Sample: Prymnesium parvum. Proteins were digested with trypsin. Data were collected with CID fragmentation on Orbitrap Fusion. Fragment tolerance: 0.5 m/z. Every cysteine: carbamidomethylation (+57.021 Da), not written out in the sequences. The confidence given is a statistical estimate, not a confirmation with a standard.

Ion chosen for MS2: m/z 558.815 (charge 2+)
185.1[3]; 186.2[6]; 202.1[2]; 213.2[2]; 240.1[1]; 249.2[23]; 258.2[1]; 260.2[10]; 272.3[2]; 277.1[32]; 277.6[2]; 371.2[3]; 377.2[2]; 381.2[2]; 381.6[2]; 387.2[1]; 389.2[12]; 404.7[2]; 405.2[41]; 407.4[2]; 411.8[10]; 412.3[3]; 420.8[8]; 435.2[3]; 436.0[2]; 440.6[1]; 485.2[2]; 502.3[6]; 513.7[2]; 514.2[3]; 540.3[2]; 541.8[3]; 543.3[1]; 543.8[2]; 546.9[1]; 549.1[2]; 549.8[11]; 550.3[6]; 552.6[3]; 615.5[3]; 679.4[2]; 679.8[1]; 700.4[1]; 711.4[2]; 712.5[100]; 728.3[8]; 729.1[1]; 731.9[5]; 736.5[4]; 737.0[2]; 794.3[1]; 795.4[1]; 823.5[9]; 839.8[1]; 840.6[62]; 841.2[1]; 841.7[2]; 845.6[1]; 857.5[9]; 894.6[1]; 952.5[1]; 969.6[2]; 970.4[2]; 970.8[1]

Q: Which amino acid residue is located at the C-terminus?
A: Lysine, i.e. K.

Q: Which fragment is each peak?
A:
m/z 260.2: y(2) +LK
m/z 389.2: y(3) +E
m/z 615.5: y(5) +LL
m/z 712.5: y(6) +P
m/z 840.6: y(7) +Q
m/z 420.8: y(7)^2+
m/z 277.1: b(2) +FE
m/z 405.2: b(3) +Q
m/z 728.3: b(6) +PLL
m/z 857.5: b(7) +E
m/z 970.4: b(8) +L
m/z 371.2: y(3)-H2O
m/z 823.5: y(7)-NH3
m/z 411.8: y(7)-H2O^2+
m/z 711.4: b(6)-NH3
m/z 249.2: a(2)
m/z 549.8: precursor-H2O^2+

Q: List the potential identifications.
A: FEQPLLELK (high, 99%)

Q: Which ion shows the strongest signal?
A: The signal at m/z 712.5 is annotated y(6): the last 6 residues (PLLELK), charge 1+.

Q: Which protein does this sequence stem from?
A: Peptidase M16C associated domain-containing protein (AB1Y20_010073, A0AB34K3E1), residues 487 to 495.